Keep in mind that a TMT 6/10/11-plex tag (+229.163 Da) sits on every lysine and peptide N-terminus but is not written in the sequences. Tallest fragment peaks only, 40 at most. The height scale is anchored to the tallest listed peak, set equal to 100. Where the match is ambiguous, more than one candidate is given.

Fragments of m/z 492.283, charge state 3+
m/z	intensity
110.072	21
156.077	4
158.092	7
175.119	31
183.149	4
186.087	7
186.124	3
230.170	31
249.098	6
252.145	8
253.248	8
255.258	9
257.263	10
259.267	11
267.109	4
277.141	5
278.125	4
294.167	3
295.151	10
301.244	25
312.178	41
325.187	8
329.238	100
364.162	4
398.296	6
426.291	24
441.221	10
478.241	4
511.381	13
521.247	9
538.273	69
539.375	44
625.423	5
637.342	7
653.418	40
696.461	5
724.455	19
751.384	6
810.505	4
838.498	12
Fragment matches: 110.072 -> H immonium | 158.092 -> y1-NH3 | 175.119 -> y1 | 186.087 -> NA internal | 230.170 -> cleaved tag | 249.098 -> EH-H2O internal | 267.109 -> EH internal | 294.167 -> y2-H2O | 295.151 -> y2-NH3 | 301.244 -> a1 | 312.178 -> y2 | 325.187 -> PLN internal | 329.238 -> b1 | 364.162 -> PEH internal | 398.296 -> a2 | 426.291 -> b2 | 441.221 -> y3 | 511.381 -> a3 | 521.247 -> y4-NH3 | 538.273 -> y4 | 539.375 -> b3 | 625.423 -> a4 | 637.342 -> y5 | 653.418 -> b4 | 696.461 -> a5 | 724.455 -> b5 | 751.384 -> y6 | 810.505 -> a6 | 838.498 -> b6
Suggested sequence: VPLNANVPEHR [confident]
Modified residues: only the fixed ones
Chemical formula: C62[13C]4H108N19[15N]O18
Calculated mass: 1473.8255 Da
Protein's organism: Pisum sativum
Measured neutral mass: 1473.827 Da
Order taken from the database: none

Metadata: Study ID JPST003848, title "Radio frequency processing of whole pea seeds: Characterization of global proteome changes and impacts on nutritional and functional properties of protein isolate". Sample organism: Lathyrus oleraceus subsp. oleraceus. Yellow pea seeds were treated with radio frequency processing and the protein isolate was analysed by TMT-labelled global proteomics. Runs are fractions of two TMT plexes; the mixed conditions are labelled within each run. Sample details: material: seed protein isolate. The sample was digested using trypsin. The mass spectrometer used for acquisition was Q Exactive.